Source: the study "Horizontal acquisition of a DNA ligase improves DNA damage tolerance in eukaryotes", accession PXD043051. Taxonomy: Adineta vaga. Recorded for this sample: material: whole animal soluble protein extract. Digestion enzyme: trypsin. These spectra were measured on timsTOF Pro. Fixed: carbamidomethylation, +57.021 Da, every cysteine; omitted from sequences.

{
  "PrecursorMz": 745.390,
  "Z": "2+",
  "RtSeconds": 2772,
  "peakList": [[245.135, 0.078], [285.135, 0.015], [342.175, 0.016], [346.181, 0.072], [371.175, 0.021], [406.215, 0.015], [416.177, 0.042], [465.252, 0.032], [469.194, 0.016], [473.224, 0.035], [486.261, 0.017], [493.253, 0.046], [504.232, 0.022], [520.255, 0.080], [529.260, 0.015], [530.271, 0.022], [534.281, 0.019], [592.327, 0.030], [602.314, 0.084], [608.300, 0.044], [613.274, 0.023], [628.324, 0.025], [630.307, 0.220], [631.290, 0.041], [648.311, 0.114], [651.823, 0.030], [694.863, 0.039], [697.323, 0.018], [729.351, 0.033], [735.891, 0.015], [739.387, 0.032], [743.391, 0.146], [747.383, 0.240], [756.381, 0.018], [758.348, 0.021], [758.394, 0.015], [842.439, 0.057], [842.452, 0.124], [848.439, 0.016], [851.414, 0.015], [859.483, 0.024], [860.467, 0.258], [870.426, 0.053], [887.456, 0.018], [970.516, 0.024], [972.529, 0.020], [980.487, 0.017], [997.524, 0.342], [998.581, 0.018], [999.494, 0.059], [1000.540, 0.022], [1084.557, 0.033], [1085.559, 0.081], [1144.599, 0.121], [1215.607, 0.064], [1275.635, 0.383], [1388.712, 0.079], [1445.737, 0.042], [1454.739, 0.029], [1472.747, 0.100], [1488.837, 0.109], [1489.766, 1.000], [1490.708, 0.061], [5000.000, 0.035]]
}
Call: TIMFHIVQNMQK [0.99]
Molecular formula: C66H108N18O17S2
Calculated monoisotopic mass: 1488.7581 Da
Explained intensity: 75%
Bond coverage: 10 of 11
Ions assigned:
- internal FH, 285.135
- internal VQN, 342.175
- b3+, 346.181
- y3+, 406.215
- internal MFH, 416.177
- a4+, 465.252
- b4+, 493.253
- y4+, 520.255
- internal IMFH, 529.260
- b9-NH3++, 534.281
- a5+, 602.314
- b10++, 608.300
- b5+, 630.307
- y5-NH3+, 631.290
- y5+, 648.311
- y11++, 694.863
- b6+, 743.391
- y6+, 747.383
- b7+, 842.452
- y7+, 860.467
- b8+, 970.516
- y8-NH3+, 980.487
- y8+, 997.524
- b9+, 1084.557
- y9+, 1144.599
- b10+, 1215.607
- y10+, 1275.635
- y11+, 1388.712
- precursor+, 1489.766